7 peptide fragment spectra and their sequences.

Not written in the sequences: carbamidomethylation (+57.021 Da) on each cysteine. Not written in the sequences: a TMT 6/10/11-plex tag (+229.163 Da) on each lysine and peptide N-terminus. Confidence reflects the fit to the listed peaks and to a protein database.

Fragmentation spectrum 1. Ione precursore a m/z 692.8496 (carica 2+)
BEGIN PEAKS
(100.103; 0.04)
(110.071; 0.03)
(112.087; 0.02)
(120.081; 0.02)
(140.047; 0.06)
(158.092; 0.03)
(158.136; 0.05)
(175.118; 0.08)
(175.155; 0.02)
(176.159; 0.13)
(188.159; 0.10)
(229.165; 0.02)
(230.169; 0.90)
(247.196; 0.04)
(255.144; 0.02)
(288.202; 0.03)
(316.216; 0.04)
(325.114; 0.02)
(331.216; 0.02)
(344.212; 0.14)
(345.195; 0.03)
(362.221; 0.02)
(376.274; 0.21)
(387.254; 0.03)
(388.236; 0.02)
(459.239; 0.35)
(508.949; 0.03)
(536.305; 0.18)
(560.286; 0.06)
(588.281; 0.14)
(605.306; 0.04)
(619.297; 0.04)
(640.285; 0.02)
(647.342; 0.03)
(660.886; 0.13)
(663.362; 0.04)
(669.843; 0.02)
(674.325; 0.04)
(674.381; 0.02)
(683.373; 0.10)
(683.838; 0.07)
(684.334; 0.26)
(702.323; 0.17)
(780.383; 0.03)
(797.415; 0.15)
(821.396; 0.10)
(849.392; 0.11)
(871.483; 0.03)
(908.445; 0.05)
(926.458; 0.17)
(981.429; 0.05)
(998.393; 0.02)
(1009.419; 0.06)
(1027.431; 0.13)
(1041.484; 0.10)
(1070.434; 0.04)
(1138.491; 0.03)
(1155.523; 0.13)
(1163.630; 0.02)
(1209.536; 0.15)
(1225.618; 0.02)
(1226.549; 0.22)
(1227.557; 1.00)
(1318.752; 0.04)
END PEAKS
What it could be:
* NDENFCK, very strong
Precursor error: -0.9 ppm; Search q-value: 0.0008; Stretches of unproven order: none
Ions assigned:
* 120.081 = F immonium
* 230.169 = tag ion
* 316.216 = a1
* 344.212 = b1
* 376.274 = y1
* 459.239 = b2
* 536.305 = y2
* 560.286 = a3
* 588.281 = b3
* 674.325 = a4
* 683.373 = y3
* 683.838 = p-H2O 2+
* 684.334 = p-NH3 2+
* 702.323 = b4
* 780.383 = y4-NH3
* 797.415 = y4
* 821.396 = a5
* 849.392 = b5
* 908.445 = y5-H2O
* 926.458 = y5
* 981.429 = a6
* 1009.419 = b6
* 1041.484 = y6

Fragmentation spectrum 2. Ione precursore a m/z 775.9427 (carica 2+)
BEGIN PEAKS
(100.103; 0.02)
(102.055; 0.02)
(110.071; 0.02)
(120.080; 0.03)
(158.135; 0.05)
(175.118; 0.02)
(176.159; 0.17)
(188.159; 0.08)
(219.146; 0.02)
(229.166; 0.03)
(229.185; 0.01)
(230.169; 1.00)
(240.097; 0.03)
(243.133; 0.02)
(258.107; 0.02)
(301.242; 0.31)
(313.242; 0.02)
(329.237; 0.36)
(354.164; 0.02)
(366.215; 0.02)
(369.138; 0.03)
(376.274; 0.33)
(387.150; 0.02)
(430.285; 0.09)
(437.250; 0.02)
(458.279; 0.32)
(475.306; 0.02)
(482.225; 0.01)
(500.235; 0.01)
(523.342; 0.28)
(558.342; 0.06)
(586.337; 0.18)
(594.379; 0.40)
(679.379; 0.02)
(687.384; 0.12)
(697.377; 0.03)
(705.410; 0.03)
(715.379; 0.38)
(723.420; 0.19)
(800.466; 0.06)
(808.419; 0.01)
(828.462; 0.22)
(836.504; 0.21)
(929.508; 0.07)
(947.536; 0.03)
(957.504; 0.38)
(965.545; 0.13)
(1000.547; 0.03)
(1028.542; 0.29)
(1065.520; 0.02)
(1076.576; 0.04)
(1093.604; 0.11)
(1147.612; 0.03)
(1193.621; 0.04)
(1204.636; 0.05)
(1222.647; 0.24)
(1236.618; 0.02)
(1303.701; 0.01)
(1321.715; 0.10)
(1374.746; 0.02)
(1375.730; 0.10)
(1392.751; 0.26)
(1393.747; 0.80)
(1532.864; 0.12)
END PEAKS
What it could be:
* VEQELEAFK, very strong
Precursor error: -3.2 ppm; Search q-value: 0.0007; Stretches of unproven order: none
Ions assigned:
* 102.055 = E immonium
* 120.080 = F immonium
* 230.169 = tag ion
* 240.097 = EQ-H2O internal
* 243.133 = EL internal
* 258.107 = EQ internal
* 301.242 = a1
* 329.237 = b1
* 369.138 = EQE-H2O internal
* 376.274 = y1
* 387.150 = EQE internal
* 430.285 = a2
* 458.279 = b2
* 500.235 = EQEL internal
* 523.342 = y2
* 558.342 = a3
* 586.337 = b3
* 594.379 = y3
* 687.384 = a4
* 705.410 = y4-H2O
* 715.379 = b4
* 723.420 = y4
* 800.466 = a5
* 828.462 = b5
* 836.504 = y5
* 929.508 = a6
* 947.536 = y6-H2O
* 957.504 = b6
* 965.545 = y6
* 1000.547 = a7
* 1028.542 = b7
* 1076.576 = y7-NH3
* 1093.604 = y7
* 1204.636 = y8-H2O
* 1222.647 = y8

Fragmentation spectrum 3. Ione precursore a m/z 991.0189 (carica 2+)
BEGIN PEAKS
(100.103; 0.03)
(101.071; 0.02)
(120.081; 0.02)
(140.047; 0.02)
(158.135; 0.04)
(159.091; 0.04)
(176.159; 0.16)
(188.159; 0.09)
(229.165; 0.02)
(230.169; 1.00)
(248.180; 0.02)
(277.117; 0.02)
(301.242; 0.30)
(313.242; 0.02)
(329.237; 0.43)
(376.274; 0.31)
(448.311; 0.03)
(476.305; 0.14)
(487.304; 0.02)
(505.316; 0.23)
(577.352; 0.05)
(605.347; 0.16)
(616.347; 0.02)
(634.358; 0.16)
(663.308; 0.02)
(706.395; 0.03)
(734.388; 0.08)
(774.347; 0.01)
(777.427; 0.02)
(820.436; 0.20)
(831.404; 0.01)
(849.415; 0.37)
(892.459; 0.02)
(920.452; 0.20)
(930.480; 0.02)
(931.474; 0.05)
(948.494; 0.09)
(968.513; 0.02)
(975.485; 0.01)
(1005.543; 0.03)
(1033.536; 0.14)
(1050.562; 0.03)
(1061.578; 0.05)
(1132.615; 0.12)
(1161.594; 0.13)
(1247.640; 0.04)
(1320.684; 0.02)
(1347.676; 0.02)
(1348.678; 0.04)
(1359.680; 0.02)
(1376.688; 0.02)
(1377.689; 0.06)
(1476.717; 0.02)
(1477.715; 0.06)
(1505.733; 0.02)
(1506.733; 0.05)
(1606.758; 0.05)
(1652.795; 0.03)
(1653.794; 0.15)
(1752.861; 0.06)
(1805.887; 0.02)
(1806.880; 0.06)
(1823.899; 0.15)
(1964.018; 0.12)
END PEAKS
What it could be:
* VFEEDALQWEEK, very strong
Precursor error: -0.7 ppm; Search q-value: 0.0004; Stretches of unproven order: none
Ions assigned:
* 101.071 = Q immonium
* 120.081 = F immonium
* 159.091 = W immonium
* 230.169 = tag ion
* 277.117 = FE internal
* 301.242 = a1
* 329.237 = b1
* 376.274 = y1
* 448.311 = a2
* 476.305 = b2
* 487.304 = y2-H2O
* 505.316 = y2
* 577.352 = a3
* 605.347 = b3
* 616.347 = y3-H2O
* 634.358 = y3
* 706.395 = a4
* 734.388 = b4
* 820.436 = y4
* 831.404 = b5-H2O
* 849.415 = b5
* 892.459 = a6
* 920.452 = b6
* 930.480 = y5-H2O
* 931.474 = y5-NH3
* 948.494 = y5
* 1005.543 = a7
* 1033.536 = b7
* 1061.578 = y6
* 1132.615 = y7
* 1161.594 = b8
* 1247.640 = y8
* 1347.676 = b9
* 1376.688 = y9
* 1476.717 = b10
* 1505.733 = y10
* 1652.795 = y11

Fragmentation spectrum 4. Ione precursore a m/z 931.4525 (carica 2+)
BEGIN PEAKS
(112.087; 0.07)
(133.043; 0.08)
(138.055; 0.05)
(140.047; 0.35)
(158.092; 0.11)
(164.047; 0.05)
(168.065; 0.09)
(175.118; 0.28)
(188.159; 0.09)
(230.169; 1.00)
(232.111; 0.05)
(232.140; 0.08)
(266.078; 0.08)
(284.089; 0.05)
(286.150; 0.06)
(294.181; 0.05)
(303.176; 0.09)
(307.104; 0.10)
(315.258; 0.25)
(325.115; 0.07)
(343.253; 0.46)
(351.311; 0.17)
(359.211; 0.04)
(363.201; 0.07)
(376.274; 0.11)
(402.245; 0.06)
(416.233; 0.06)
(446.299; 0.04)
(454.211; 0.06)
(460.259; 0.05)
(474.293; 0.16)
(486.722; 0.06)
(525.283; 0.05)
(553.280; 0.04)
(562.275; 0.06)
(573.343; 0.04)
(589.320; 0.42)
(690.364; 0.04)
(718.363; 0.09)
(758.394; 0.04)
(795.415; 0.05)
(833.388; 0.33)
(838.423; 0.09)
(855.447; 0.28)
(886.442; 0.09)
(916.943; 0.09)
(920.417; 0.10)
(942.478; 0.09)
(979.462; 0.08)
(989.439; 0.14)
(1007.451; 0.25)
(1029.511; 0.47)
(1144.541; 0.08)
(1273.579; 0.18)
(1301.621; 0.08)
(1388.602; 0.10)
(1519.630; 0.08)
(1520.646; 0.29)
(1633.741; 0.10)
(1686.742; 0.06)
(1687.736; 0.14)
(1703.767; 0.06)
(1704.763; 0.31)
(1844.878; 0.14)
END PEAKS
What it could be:
* LMDEDSSPPVCVAGR, very strong
Precursor error: -0.4 ppm; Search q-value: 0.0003; Stretches of unproven order: P9-V10
Ions assigned:
* 112.087 = R-NH3 immonium
* 133.043 = C(cam) immonium
* 158.092 = y1-NH3
* 175.118 = y1
* 230.169 = tag ion
* 232.140 = y2
* 286.150 = y3-NH3
* 294.181 = PPV internal
* 303.176 = y3
* 315.258 = a1
* 343.253 = b1
* 402.245 = y4
* 446.299 = a2
* 454.211 = PPVC internal
* 474.293 = b2
* 553.280 = PPVCV internal
* 562.275 = y5
* 589.320 = b3
* 690.364 = a4
* 718.363 = b4
* 758.394 = y7
* 833.388 = b5
* 838.423 = y8-NH3
* 855.447 = y8
* 920.417 = b6
* 942.478 = y9
* 979.462 = a7
* 989.439 = b7-H2O
* 1007.451 = b7
* 1029.511 = y10
* 1144.541 = y11
* 1273.579 = y12
* 1388.602 = y13

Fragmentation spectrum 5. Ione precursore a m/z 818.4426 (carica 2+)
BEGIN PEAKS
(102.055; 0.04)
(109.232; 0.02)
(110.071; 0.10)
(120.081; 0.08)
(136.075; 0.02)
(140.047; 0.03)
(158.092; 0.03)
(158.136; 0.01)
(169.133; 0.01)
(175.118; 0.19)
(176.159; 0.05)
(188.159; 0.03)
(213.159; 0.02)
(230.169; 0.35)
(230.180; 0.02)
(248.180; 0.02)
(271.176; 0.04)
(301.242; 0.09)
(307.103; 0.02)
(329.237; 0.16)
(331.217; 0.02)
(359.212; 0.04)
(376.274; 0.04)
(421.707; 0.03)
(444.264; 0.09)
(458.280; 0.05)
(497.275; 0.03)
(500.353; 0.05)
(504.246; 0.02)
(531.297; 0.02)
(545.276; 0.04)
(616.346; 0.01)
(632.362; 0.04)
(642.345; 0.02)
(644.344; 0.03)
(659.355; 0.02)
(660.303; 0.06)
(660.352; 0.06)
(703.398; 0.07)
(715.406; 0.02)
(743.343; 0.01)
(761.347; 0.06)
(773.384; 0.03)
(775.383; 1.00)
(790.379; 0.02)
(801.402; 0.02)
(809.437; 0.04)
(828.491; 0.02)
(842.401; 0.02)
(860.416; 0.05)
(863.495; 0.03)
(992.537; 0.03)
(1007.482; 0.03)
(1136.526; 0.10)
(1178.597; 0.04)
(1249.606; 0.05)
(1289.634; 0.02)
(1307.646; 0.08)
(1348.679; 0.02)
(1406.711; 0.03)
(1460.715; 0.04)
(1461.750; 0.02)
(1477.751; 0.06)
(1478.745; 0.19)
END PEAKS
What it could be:
* VEGEESFEIVLR, very strong
Precursor error: -0.7 ppm; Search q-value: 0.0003; Stretches of unproven order: G3-E4
Ions assigned:
* 102.055 = E immonium
* 120.081 = F immonium
* 158.092 = y1-NH3
* 175.118 = y1
* 230.169 = tag ion
* 271.176 = y2-NH3
* 301.242 = a1
* 329.237 = b1
* 458.280 = b2
* 500.353 = y4
* 616.346 = a4
* 644.344 = b4
* 773.384 = b5
* 809.437 = p-H2O 2+
* 842.401 = b6-H2O
* 860.416 = b6
* 863.495 = y7
* 992.537 = y8
* 1007.482 = b7
* 1136.526 = b8
* 1178.597 = y10
* 1249.606 = b9
* 1289.634 = y11-H2O
* 1307.646 = y11
* 1348.679 = b10
* 1461.750 = b11

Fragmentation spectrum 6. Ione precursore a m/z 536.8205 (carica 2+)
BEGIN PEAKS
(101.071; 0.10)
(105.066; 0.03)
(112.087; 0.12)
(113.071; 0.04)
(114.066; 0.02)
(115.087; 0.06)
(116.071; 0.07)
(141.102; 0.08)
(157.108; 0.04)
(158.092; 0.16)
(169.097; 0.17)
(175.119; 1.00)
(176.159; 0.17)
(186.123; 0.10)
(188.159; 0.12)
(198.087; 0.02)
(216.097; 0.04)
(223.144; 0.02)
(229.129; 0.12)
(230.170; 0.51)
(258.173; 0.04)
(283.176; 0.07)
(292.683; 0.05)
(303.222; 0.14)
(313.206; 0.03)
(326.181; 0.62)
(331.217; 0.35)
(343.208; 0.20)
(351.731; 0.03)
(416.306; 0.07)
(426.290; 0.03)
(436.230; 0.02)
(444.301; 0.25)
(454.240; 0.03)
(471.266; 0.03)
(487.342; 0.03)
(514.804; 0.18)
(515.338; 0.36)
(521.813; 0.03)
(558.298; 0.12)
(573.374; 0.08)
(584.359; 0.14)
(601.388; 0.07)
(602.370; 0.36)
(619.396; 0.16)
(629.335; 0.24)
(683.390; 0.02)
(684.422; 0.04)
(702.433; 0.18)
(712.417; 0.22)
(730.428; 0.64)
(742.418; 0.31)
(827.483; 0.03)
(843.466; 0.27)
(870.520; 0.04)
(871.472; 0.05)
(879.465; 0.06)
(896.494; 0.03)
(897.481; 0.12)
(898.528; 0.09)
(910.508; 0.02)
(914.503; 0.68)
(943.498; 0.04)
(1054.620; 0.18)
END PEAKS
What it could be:
* TIASQPAR, very strong
Precursor error: +2.3 ppm; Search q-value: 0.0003; Stretches of unproven order: none
Ions assigned:
* 101.071 = Q immonium
* 112.087 = R-NH3 immonium
* 141.102 = PA-CO internal
* 157.108 = y1-H2O
* 158.092 = y1-NH3
* 169.097 = PA internal
* 175.119 = y1
* 198.087 = SQ-H2O internal
* 216.097 = SQ internal
* 229.129 = y2-NH3
* 230.170 = tag ion
* 303.222 = a1
* 326.181 = y3-NH3
* 331.217 = b1
* 343.208 = y3
* 416.306 = a2
* 426.290 = b2-H2O
* 444.301 = b2
* 454.240 = y4-NH3
* 471.266 = y4
* 487.342 = a3
* 515.338 = b3
* 558.298 = y5
* 584.359 = b4-H2O
* 602.370 = b4
* 629.335 = y6
* 702.433 = a5
* 712.417 = b5-H2O
* 730.428 = b5
* 742.418 = y7
* 827.483 = b6

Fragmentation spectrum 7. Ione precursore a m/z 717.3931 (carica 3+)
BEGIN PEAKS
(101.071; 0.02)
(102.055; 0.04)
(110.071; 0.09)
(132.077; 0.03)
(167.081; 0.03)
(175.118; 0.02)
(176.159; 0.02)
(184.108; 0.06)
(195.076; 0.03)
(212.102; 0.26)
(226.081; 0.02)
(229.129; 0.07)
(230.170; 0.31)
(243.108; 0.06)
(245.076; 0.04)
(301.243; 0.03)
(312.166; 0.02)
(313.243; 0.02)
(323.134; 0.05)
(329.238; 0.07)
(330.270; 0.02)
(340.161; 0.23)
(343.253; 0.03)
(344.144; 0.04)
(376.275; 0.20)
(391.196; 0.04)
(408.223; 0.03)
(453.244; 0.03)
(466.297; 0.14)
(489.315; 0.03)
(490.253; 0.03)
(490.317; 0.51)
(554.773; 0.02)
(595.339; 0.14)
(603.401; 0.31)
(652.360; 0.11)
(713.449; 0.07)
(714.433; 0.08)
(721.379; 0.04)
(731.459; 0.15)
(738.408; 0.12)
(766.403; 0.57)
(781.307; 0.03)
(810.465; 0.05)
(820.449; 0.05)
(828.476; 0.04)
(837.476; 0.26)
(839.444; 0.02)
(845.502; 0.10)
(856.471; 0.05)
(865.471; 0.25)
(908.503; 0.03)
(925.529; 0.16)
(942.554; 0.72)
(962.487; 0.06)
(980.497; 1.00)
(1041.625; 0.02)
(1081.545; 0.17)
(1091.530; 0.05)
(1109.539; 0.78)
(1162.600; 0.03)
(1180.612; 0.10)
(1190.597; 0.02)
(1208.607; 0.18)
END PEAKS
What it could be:
* VHEGNVDEVPNQLNK, very strong
Precursor error: +1.9 ppm; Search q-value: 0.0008; Stretches of unproven order: none
Ions assigned:
* 101.071 = Q immonium
* 102.055 = E immonium
* 110.071 = H immonium
* 184.108 = PN-CO internal
* 212.102 = PN internal
* 230.170 = tag ion
* 243.108 = NQ internal
* 245.076 = DE internal
* 301.243 = a1
* 329.238 = b1
* 340.161 = PNQ internal
* 344.144 = VDE internal
* 376.275 = y1
* 453.244 = PNQL internal
* 466.297 = b2
* 490.317 = y2
* 595.339 = b3
* 603.401 = y3
* 652.360 = b4
* 713.449 = y4-H2O
* 714.433 = y4-NH3
* 731.459 = y4
* 738.408 = a5
* 766.403 = b5
* 828.476 = y5-NH3
* 837.476 = a6
* 845.502 = y5
* 865.471 = b6
* 925.529 = y6-NH3
* 942.554 = y6
* 962.487 = b7-H2O
* 980.497 = b7
* 1041.625 = y7
* 1081.545 = a8
* 1091.530 = b8-H2O
* 1109.539 = b8
* 1180.612 = a9
* 1190.597 = b9-H2O
* 1208.607 = b9

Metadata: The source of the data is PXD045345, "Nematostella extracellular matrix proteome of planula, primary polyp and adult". Organism of origin: Nematostella vectensis. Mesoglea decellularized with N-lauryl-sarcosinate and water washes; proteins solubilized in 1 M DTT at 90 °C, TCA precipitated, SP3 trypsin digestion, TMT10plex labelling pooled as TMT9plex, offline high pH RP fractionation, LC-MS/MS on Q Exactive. Digest: trypsin. The measurements were made on Q Exactive.